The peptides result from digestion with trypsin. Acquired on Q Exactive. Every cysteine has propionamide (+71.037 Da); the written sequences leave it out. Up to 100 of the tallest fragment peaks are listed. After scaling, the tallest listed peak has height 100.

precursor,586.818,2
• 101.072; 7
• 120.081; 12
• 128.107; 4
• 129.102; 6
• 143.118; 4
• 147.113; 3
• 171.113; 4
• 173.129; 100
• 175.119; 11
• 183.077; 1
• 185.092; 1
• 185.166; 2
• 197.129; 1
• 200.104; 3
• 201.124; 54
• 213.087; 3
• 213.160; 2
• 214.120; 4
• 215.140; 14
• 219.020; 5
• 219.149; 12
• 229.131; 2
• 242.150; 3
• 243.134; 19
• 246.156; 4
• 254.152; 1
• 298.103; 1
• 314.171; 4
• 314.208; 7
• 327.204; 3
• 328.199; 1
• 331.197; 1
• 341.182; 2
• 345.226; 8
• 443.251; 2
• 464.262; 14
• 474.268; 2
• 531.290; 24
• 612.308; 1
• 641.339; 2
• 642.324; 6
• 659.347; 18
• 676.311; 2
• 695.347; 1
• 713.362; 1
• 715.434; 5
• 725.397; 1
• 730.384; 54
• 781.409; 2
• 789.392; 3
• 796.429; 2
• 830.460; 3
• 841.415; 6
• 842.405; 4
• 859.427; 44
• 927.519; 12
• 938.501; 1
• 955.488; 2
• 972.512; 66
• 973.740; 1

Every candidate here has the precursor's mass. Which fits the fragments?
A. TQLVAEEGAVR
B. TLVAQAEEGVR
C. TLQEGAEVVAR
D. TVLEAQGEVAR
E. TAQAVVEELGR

D.

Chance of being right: 99%
Identified fragments: 175.119: y(1) +R, 246.156: y(2) +A, 345.226: y(3) +V, 474.268: y(4) +E, 531.290: y(5) +G, 659.347: y(6) +Q, 730.384: y(7) +A, 859.427: y(8) +E, 972.512: y(9) +L, 201.124: b(2) +TV, 314.208: b(3) +L, 443.251: b(4) +E, 229.131: y(2)-NH3, 328.199: y(3)-NH3, 641.339: y(6)-H2O, 642.324: y(6)-NH3, 713.362: y(7)-NH3, 841.415: y(8)-H2O, 842.405: y(8)-NH3, 955.488: y(9)-NH3, 173.129: a(2), 143.118: internal VA-CO, 171.113: internal VA, 185.166: internal VL-CO, 200.104: internal AQ, 213.160: internal VL, 215.140: internal LE-CO, 243.134: internal LE, 314.171: internal LEA, 101.072: immonium Q